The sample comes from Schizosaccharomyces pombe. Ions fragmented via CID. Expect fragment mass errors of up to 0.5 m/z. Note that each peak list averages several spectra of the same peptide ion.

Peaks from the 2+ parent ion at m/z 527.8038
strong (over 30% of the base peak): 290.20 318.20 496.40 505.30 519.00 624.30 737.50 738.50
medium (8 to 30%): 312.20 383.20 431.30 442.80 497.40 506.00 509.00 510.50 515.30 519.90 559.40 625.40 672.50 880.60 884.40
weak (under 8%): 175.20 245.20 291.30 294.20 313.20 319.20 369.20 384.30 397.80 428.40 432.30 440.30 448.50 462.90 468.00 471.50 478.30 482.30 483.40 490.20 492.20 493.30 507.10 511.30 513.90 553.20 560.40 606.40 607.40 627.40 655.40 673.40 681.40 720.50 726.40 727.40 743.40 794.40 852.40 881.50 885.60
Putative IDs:
#1 Q[-17.0265]SALLQKQR	fairly confident, 90%
Calculated mass: 1053.5931 Da
Intensity explained: 35%
Backbone bonds with an ion: 4 of 8
Organism: Schizosaccharomyces pombe
Fragment ions: 175.20 = y(1), 431.30 = y(3), 559.40 = y(4), 672.50 = y(5), 383.20 = b(4), 496.40 = b(5), 624.30 = b(6), 880.60 = b(8), 478.30 = b(5)-H2O, 606.40 = b(6)-H2O, 607.40 = b(6)-NH3, 519.00 = prec-H2O(2+), 384.30 = b(4) 13C, 432.30 = y(3) 13C, 497.40 = b(5) 13C, 560.40 = y(4) 13C, 625.40 = b(6) 13C, 673.40 = y(5) 13C, 881.50 = b(8) 13C